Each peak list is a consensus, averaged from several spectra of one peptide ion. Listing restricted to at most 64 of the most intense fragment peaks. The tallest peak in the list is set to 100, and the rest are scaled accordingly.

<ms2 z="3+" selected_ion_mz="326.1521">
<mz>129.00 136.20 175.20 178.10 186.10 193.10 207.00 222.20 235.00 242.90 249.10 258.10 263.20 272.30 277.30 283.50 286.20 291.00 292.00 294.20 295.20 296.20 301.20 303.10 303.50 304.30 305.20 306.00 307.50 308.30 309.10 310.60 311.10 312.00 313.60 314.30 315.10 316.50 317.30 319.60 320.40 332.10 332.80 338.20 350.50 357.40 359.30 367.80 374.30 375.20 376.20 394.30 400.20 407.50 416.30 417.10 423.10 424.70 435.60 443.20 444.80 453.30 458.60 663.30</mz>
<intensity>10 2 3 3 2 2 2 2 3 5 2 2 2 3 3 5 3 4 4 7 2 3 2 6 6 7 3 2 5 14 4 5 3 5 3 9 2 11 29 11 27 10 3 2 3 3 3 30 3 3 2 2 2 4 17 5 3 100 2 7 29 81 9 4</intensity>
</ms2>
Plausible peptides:
* AGNAGYMHR: confident
Molecular formula: C40H61N15O12S; Monoisotopic mass: 975.4345 Da; Explained intensity: 51%; Cleavages seen: 6 of 8
Identified fragments:
129.00 → b2+
175.20 → y1+
314.30 → b4+
320.40 → p-H2O+++
332.10 → y5++
367.80 → y6++
424.70 → y7++
443.20 → y3+
453.30 → y8++
663.30 → y5+

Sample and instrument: Species of origin: Schizosaccharomyces pombe. Precursors were fragmented using CID. Fragment m/z values are accurate only to about 0.5.